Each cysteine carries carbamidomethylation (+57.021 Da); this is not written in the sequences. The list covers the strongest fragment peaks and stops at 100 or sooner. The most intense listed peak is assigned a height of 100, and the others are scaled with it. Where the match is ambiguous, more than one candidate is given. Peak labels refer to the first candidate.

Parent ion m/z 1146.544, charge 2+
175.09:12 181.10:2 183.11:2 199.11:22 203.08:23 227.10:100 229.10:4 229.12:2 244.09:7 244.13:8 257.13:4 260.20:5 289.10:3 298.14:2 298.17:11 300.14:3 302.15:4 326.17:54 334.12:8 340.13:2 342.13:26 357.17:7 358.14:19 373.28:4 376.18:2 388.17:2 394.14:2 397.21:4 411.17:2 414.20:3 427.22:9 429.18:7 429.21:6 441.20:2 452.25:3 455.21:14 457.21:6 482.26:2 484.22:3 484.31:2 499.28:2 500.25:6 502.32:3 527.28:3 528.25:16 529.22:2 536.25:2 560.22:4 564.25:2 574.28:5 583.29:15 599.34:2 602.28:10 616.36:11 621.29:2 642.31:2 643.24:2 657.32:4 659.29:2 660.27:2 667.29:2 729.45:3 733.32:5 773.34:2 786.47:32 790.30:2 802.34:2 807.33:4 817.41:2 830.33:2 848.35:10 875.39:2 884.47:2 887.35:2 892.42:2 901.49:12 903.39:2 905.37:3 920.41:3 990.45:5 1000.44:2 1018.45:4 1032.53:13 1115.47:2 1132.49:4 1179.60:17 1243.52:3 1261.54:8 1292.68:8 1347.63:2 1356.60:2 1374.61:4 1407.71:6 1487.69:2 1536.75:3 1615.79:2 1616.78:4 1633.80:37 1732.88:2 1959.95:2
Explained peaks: a2 at 175.09, b2 at 203.08, y2 at 260.20, internal-AMP at 300.14, internal-PEV at 326.17, b3 at 334.12, internal-MPE-H2O at 340.13, internal-PED at 342.13, internal-LNE at 357.17, internal-MPE at 358.14, y3 at 373.28, internal-DIF at 376.18, internal-FMD at 394.14, internal-GLNE at 414.20, internal-AMPE at 429.18, internal-VPED at 441.20, internal-EVPE at 455.21, internal-MPEV at 457.21, y4-H2O at 484.31, y4 at 502.32, b5 at 560.22, y5-NH3 at 599.34, internal-PEDIF at 602.28, y5 at 616.36, b6 at 659.29, internal-PEVPED at 667.29, y6 at 729.45, internal-PEDIFM at 733.32, y7 at 786.47, y14 2+ at 817.41, y8-NH3 at 884.47, y8 at 901.49, y9 at 1032.53, y10 at 1179.60, y11 at 1292.68, y12 at 1407.71, y13 at 1536.75, y14-H2O at 1615.79, y14-NH3 at 1616.78, y14 at 1633.80, y15 at 1732.88
What it could be:
1. MAMPEVPEDIFMDGLNELLK, 99%
Molecular formula: C101H162N22O32S3 | Monoisotopic mass: 2291.0888 Da | Species: Flavobacterium johnsoniae | Measured neutral mass: 2291.073 Da

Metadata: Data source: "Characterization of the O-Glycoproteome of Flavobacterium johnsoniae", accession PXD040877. The material is from Flavobacterium johnsoniae UW101. Cells fractionated into membrane, soluble and culture fluid; SDS-PAGE, 12 gel bands excised, in-gel trypsin digestion; label-free LC-MS/MS on Orbitrap Fusion Lumos. Recorded for this sample: strain: UW101; material: soluble fraction; extract: SDS-PAGE gel bands, trypsin digest. Enzyme: trypsin. The instrument used was Orbitrap Fusion Lumos.